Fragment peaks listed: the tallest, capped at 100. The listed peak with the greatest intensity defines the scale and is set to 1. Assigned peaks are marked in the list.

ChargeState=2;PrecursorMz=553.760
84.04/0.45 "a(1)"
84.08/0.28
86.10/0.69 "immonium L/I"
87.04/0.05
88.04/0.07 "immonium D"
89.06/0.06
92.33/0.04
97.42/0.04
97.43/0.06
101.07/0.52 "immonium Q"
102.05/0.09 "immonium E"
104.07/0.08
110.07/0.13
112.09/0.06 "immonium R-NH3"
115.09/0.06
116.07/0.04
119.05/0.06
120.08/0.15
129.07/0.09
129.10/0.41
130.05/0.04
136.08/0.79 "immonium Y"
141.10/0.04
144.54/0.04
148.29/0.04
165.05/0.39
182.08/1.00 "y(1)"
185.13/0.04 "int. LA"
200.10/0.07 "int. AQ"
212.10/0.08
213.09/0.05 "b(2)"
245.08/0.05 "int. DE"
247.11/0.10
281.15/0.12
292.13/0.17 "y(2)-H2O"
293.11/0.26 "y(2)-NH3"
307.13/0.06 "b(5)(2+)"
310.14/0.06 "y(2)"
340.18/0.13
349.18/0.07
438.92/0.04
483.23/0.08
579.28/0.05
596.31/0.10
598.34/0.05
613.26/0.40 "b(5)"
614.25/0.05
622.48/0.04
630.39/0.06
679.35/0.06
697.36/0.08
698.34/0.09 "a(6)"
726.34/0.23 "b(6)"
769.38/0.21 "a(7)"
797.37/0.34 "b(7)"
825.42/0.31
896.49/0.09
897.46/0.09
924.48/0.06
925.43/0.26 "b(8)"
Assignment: [Gln->pyro-Glu]-QTDERLAQY
Est. probability: 0.98
Molecular formula: C47H71N13O18; Calculated monoisotopic mass: 1105.5040 Da; Matched intensity: 61%; Backbone bonds with an ion: 5 of 8; Observed mass: 1105.505 Da

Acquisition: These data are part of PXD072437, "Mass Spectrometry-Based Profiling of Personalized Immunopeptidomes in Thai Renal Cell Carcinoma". The sample is from Homo sapiens. Immunopeptidomes of renal cell carcinoma tumours from 13 patients were profiled to find tumour-specific HLA class I ligands and neoantigens. Patient exome sequencing gave personalised protein databases. Peptides were identified by database search and de novo sequencing, and each tumour's peptides were fractionated and run as a fraction series. Sample conditions: material: kidney tumour tissue; clinical group: renal cell carcinoma; extract: HLA class I immunopeptides (W6/32 immunoprecipitation); fraction: 11. Measurement was carried out with no protease digestion. Mass spectrometer used: Q Exactive HF.